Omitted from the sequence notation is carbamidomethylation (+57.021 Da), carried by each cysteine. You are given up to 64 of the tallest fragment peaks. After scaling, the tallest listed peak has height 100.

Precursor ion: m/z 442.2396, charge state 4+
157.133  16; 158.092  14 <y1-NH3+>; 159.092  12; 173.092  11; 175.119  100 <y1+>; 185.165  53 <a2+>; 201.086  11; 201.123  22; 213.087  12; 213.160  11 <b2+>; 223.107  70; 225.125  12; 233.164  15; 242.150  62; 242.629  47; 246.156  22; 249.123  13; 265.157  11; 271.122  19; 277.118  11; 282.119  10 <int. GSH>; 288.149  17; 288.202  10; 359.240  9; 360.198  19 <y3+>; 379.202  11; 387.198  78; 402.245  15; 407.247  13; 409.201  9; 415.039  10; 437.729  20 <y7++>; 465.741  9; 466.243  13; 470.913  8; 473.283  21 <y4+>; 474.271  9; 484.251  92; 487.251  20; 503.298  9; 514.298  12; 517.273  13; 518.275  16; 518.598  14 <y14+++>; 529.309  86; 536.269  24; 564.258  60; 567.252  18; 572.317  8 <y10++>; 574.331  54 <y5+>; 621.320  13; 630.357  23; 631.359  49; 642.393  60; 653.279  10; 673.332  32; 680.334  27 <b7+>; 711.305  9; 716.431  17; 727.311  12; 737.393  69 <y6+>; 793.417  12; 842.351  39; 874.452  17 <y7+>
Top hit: VLGSHEGVIHYTIGQR
Chance of being right: 0.99
Precursor mass error: +1.2 ppm
Intensity explained: 27%
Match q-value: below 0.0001
Protein's organism: Ruegeria pomeroyi
Further peaks fit a co-eluting peptide: MRFEYDPPDR, charge 3, m/z 442.54; its peaks: 288.149 b2+; 387.198 y3+; 484.251 y4+; 564.258 b4+; 842.351 b6+

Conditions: Organisms in this study: Alteromonas macleodii and Ruegeria pomeroyi DSS-3. Sample details: strain: DSS-3; material: cells; medium: acetate. Proteins were cut into peptides with trypsin. The instrument in this experiment was Orbitrap Fusion.